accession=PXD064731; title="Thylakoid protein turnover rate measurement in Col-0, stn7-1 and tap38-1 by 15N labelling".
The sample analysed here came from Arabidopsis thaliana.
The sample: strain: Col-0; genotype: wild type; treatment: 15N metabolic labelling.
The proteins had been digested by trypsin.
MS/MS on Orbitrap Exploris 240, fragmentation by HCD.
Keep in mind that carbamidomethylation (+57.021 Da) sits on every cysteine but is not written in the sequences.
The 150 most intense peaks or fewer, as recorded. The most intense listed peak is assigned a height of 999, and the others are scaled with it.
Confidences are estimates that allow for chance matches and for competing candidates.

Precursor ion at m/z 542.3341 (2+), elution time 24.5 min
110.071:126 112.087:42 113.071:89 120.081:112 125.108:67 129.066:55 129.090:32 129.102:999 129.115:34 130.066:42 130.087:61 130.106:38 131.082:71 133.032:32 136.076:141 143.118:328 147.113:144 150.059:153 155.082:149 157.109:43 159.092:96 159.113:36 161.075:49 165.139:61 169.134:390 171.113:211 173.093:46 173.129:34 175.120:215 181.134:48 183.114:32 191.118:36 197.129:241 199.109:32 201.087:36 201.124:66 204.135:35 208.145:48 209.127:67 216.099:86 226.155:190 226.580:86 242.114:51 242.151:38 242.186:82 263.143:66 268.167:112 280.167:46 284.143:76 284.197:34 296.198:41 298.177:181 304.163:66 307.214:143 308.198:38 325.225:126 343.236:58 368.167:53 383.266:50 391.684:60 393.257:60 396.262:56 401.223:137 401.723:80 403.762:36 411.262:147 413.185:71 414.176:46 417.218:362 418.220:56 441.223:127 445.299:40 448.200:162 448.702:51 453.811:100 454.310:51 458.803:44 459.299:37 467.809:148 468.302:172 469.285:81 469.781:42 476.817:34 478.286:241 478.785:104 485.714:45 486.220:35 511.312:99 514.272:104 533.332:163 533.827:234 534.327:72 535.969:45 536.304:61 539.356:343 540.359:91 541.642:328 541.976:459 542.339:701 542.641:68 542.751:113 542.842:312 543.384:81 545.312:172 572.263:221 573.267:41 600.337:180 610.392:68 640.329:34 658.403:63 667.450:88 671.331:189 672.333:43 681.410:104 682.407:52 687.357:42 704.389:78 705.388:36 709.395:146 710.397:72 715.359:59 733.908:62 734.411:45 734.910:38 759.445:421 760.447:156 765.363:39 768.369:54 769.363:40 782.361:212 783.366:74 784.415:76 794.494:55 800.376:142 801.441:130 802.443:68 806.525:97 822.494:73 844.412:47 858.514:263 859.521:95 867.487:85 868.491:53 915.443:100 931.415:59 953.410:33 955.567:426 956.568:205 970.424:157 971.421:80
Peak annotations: y1 = 150.06, y2 = 263.14, y4 = 417.22, y5 = 545.31, y6 = 658.40, y7 = 759.45, y8 = 858.51, y9 = 955.57, y9^2+ = 478.29, b2 = 226.16, b3 = 325.23, b5 = 539.36, b6 = 667.45, b9^2+ = 467.81, y9-H2O^2+ = 469.29, b2-H2O = 208.15, b2-NH3 = 209.13, b3-H2O = 307.21, b3-NH3 = 308.20, b9-H2O^2+ = 458.80, b9-NH3^2+ = 459.30, precursor-H2O^2+ = 533.33, internal PGI = 268.17, internal PVT-H2O = 280.17, internal PVT = 298.18, internal TLK = 343.24, internal LKPG = 396.26, internal PVTL = 411.26, y4 M+1 = 418.22, y9^2+ M+1 = 478.79, b5 M+1 = 540.36, y7 M+1 = 760.45, y8 M+1 = 859.52, y9 M+1 = 956.57
Sequence: KPVTLKPGIM
Certainty: 99%
Formula: C50H90N12O12S | Calculated mass: 1082.6522 Da | Mass error: +1.3 ppm | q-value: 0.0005 | Measured neutral mass: 1082.654 Da | Order not shown by the fragments: P7-G8